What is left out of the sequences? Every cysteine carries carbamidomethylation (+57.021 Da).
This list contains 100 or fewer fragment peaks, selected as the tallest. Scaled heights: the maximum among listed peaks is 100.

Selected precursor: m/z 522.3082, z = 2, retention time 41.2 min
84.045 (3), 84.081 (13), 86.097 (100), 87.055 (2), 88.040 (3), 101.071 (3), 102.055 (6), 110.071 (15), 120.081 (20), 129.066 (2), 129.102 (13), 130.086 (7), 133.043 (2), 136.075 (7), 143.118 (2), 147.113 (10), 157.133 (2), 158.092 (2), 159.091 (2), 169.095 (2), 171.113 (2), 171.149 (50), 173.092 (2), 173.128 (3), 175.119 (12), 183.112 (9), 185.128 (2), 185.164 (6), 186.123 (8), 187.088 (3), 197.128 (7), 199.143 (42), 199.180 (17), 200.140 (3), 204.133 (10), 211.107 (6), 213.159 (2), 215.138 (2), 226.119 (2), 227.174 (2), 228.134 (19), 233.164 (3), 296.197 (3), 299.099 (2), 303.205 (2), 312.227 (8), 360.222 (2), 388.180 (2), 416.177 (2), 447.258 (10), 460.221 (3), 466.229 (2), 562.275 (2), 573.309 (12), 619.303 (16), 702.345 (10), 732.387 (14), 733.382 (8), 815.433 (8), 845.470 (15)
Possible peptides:
#1 VVIIGDSGVGK (0.99)
PTMs: none | Calculated mass: 1042.6023 Da | Precursor mass error: -0.4 ppm | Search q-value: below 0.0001 | From protein: Ras-related protein Rab-11A (PANT1444_LOCUS3461, A0A7S0HF93) | Residues: 26-36 | Taxon: Phaeocystis antarctica | Observed mass: 1042.602 Da
Peaks accounted for:
86.10 imm L/I
171.15 a2
199.14 b2
199.18 int. II-CO
619.30 y7
845.47 y9
732.39 y8
84.08 imm K-NH3
129.10 y1-H2O
447.26 y5
147.11 y1
204.13 y2
312.23 b3
186.12 y2-H2O
130.09 y1-NH3
185.16 int. VI-CO
88.04 imm D
213.16 int. VI
562.28 y6
227.17 int. II
143.12 int. IG-CO
360.22 y4
171.11 int. IG
303.21 y3

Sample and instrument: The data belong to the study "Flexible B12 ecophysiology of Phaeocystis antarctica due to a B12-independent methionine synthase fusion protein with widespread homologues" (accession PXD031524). The sample analysed here came from Phaeocystis antarctica. Cleavage enzyme: trypsin. Analysis was carried out on Q Exactive.